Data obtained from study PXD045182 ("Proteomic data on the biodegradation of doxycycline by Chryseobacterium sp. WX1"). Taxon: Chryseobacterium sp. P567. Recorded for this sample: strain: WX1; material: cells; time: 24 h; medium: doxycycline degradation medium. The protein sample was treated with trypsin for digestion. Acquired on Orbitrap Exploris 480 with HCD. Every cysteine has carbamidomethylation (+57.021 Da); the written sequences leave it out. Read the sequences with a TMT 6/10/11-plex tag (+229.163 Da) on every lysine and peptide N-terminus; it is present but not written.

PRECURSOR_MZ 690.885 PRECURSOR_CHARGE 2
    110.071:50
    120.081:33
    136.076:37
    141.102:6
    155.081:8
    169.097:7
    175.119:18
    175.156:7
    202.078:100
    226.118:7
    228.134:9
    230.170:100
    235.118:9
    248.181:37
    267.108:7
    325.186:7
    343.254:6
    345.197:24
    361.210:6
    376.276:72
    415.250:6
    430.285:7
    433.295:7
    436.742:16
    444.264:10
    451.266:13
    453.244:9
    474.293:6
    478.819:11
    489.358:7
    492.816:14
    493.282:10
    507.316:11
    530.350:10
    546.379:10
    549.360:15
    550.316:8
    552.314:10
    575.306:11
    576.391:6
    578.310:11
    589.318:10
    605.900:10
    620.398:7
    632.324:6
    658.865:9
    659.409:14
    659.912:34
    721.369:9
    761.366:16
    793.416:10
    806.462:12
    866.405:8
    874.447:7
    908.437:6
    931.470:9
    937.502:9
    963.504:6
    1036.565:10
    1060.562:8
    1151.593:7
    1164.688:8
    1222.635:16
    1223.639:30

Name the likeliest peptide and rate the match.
{"DVMGEIMK": "confident"}

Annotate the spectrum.
y(1) = 376.276, y(2) = 507.316, y(3) = 620.398, y(5) = 806.462, y(6) = 937.502, y(7) = 1036.565, b(1) = 345.197, b(2) = 444.264, b(3) = 575.306, b(4) = 632.324, b(5) = 761.366, b(6) = 874.447, intact tag = 230.170

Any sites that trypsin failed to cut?
No, none.

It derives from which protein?
MarR family transcriptional regulator (EU348_21960, A0A411DU50, Chryseobacterium indologenes), residues 133 to 140.